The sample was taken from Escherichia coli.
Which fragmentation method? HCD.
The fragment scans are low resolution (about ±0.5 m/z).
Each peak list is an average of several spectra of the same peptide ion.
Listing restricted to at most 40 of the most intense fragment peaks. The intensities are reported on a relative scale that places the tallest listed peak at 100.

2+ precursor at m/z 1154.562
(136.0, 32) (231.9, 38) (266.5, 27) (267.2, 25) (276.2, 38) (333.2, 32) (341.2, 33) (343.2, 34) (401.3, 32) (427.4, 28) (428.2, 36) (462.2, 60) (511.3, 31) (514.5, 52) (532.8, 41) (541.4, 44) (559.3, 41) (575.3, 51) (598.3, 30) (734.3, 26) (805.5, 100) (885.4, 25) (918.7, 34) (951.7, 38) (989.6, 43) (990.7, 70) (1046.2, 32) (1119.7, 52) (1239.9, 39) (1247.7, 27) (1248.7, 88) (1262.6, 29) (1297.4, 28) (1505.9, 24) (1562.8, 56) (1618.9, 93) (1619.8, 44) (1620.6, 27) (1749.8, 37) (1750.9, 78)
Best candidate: SMGLGIMGGGSLEEALTELETGR
Reliability: firm
Elemental formula: C95H162N26O36S2
Theoretical neutral mass: 2307.1086 Da
Bond coverage: 11 of 22
Residues whose order the peaks leave open: S1-G3, L4-I6, G8-L12, T17-E18, G22-R23
Peak annotations: y(7) (805.5), y(16) (1618.9), y(4) (462.2), y(5) (575.3), y(16) iso1 (1619.8), b(6)-H2O (541.4), y(9) (989.6), b(6) (559.3), b(3) (276.2), y(2) (231.9), y(17) (1749.8), b(5)-H2O (428.2), y(8) (918.7), y(3) (333.2), y(11) (1247.7)